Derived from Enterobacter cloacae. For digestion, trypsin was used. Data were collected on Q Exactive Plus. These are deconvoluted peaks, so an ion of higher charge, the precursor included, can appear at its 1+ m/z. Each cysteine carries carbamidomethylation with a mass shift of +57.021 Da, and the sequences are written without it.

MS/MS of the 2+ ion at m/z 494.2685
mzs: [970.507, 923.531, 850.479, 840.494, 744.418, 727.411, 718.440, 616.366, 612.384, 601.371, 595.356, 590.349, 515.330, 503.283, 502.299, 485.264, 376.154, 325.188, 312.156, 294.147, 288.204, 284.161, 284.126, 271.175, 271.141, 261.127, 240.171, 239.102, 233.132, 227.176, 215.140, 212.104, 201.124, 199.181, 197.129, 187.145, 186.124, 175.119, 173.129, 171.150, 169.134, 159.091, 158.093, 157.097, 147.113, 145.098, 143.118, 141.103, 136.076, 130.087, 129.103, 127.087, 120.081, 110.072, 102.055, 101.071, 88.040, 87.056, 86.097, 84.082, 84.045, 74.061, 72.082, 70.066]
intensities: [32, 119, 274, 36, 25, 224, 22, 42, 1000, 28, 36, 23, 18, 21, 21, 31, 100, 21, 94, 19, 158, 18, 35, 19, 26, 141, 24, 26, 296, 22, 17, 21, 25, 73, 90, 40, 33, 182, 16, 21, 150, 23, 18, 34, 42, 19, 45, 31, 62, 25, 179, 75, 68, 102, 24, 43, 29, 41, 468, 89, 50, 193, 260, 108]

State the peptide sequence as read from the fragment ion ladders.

The precursor ion at m/z 494.2685 carries charge 2+, so its neutral mass is 986.522 Da.

Take water plus a proton (19.018) as the start and read the y series from the C-terminus:
y1 175.119: +156.101 = R
y2 288.204: +113.085 = L/I
y4 515.330: +227.126 = a gap that could be A + R, or L/I + N, or Q + V
y5 612.384: +97.054 = P
y6 727.411: +115.027 = D
y7 840.494: +113.083 = L/I
MH+ exceeds the last y ion by 147.04, corresponding to M(+15.99)

b ions read from the N-terminal end; the starting point is a proton (1.007):
b2 261.127: +260.120 = a gap that could be L/I + M(+15.99), or P + Y
b3 376.154: +115.027 = D

Result: M(+15.99)LDP[227.126 Da]LR, incomplete where a mass is shown. Mass does not tell L from I, so L stands for either.

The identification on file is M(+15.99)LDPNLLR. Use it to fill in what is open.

Gap 227.126 -> NL (227.127)
Peptide mass: 986.522 Da (calculated).

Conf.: 99%
Interpreted peaks: 70.07 (immonium P); 86.10 (immonium L/I); 87.06 (immonium N); 88.04 (immonium D); 158.09 (y1-NH3); 175.12 (y1); 197.13 (b2-CH4SO); 199.18 (LL-CO internal); 212.10 (PN internal); 227.18 (LL internal); 233.13 (a2); 261.13 (b2); 271.18 (y2-NH3); 288.20 (y2); 312.16 (b3-CH4SO); 325.19 (PNL internal); 376.15 (b3); 485.26 (precursor-H2O^2); 515.33 (y4); 595.36 (y5-NH3); 612.38 (y5); 727.41 (y6); 840.49 (y7)